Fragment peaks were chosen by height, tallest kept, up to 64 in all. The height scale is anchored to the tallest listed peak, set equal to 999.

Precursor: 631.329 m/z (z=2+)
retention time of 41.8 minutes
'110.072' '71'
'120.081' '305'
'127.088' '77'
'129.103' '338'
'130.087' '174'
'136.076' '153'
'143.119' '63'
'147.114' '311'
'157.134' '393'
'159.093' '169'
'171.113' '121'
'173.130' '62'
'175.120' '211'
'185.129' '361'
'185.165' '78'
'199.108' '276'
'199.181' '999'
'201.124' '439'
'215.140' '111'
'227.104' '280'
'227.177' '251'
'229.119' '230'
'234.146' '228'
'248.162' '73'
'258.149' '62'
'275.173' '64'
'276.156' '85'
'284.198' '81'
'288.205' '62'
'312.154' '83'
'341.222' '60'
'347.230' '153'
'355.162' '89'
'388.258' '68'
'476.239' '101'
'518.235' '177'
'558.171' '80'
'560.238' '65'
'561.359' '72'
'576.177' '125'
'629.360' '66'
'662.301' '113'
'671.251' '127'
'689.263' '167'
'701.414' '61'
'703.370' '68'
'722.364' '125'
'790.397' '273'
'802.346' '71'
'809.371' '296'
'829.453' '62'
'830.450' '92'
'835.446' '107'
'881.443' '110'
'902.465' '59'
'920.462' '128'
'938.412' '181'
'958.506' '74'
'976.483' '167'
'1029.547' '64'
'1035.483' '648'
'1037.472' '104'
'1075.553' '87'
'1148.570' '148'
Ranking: {"ILDEDDTLISK": "99%"}
Chemical formula: C54H92N12O22 | Calculated monoisotopic mass: 1260.6449 Da | Bonds covered: 8 of 10 | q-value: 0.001 | Measured neutral mass: 1260.643 Da | Termini: one end was not made by the enzyme
Fragment ions:
- y1-H2O, 129.103
- y1-NH3, 130.087
- y1, 147.114
- a2, 199.181
- b2, 227.177
- y2, 234.146
- y3, 347.230
- y5, 561.359
- b7, 802.346
- y8, 920.462
- y9, 1035.483
- y10, 1148.570

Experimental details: Digestion protease: trypsin. Precursors were fragmented using HCD.